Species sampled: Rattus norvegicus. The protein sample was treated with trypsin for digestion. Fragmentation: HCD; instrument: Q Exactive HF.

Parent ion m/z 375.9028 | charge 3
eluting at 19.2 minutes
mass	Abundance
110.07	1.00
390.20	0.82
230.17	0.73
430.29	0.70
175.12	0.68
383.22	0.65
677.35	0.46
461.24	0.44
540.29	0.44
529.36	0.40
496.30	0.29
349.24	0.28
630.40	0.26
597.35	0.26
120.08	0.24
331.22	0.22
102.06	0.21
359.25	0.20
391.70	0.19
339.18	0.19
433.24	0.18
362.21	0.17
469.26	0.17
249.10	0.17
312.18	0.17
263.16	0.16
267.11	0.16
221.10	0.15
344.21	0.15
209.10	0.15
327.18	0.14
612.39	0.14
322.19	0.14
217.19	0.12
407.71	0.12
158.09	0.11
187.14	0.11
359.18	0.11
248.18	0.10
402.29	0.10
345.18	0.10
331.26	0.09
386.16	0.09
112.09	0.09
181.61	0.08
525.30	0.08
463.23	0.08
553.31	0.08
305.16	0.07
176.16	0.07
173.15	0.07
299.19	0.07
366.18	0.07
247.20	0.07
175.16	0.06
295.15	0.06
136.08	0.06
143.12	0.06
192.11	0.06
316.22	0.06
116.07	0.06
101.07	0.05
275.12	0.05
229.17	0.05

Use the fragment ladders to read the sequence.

Precursor m/z 375.9028 at 3+ works out to 1124.687 Da neutral mass.

In the y series, reading runs from the C-terminus and begins at water plus a proton (19.018):
y1 175.12: +156.10 = R
y2 312.18: +137.06 = H
y3 383.22: +71.04 = A
y4 496.30: +113.08 = L/I
y5 597.35: +101.05 = T
Spacing between the final y ion and MH+: 528.34 = tentatively L/I + W, after taking off the terminal +229.16, order unknown

b ladder (N-terminus first), start = proton (1.007):
b1 331.22: +330.21 = T with the terminal +229.16
b2 430.29: +99.07 = V
b3 529.36: +99.07 = V
b4 630.40: +101.04 = T

The peptide comes out as (+229.16)-TVVTIAHR, calculated mass 1124.687 Da. The steps do not tell L from I, so the letters chosen there are not shown by the ladders.

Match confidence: very strong
Peak assignments:
110.07 → imm. H
230.17 → intact tag
430.29 → b2
175.12 → y1
383.22 → y3
529.36 → b3
496.30 → y4
630.40 → b4
597.35 → y5
331.22 → b1
312.18 → y2
612.39 → b4-H2O
322.19 → IAH internal
158.09 → y1-NH3
402.29 → a2
112.09 → imm. R-NH3
366.18 → y3-NH3
295.15 → y2-NH3
192.11 → y3++